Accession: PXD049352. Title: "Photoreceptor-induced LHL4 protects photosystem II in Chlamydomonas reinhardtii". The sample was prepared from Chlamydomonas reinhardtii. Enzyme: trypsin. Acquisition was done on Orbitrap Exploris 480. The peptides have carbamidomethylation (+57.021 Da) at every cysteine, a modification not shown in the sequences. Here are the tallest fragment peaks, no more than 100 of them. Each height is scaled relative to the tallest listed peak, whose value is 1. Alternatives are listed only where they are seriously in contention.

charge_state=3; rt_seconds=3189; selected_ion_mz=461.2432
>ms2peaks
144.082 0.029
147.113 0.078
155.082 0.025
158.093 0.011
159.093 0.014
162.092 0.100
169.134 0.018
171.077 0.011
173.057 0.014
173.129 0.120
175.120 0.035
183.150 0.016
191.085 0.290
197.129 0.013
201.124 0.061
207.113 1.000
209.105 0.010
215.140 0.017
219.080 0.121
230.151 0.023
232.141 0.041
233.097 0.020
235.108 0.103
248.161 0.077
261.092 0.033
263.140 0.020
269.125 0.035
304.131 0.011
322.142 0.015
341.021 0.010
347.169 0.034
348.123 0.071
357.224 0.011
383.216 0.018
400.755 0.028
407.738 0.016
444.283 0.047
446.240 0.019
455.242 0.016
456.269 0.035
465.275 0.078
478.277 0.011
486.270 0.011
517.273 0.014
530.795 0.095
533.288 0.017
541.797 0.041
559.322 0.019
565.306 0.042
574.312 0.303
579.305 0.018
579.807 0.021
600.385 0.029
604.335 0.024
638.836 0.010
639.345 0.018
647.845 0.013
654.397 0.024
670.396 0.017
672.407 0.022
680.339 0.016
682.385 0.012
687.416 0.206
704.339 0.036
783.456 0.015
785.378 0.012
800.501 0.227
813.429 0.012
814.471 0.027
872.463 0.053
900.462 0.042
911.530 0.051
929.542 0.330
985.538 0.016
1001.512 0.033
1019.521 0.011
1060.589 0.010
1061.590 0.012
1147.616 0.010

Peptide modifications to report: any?
None.

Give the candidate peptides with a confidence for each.
  SFSMELSRPVTK | 0.99

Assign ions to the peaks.
y1 147.113
y2 248.161
y4 444.283
y5 600.385
y6 687.416
y7 800.501
y7^2+ 400.755
y8 929.542
y8^2+ 465.275
y9 1060.589
y9^2+ 530.795
y10 1147.616
y10^2+ 574.312
y11^2+ 647.845
b2 235.108
b3 322.142
y2-H2O 230.151
y6-NH3 670.396
y8-H2O 911.530
y8-H2O^2+ 456.269
y10-H2O^2+ 565.306
y11-H2O^2+ 638.836
b3-H2O 304.131
a2 207.113
parent-H2O^3+ 455.242
int PV-CO 169.134
int LS-CO 173.129
int SM-CO 191.085
int PV 197.129
int LS 201.124
int SM 219.080
int ME-CO 233.097
int ME 261.092
int SME 348.123
int LSR 357.224
int ELSR 486.270
y9 13C 1061.590

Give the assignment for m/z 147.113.
That peak, m/z 147.113, is y1: the last residue (K), charge 1+.

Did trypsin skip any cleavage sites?
The peptide contains none.

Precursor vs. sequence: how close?
m/z calculated: 461.2430. Resulting error: +0.5 ppm.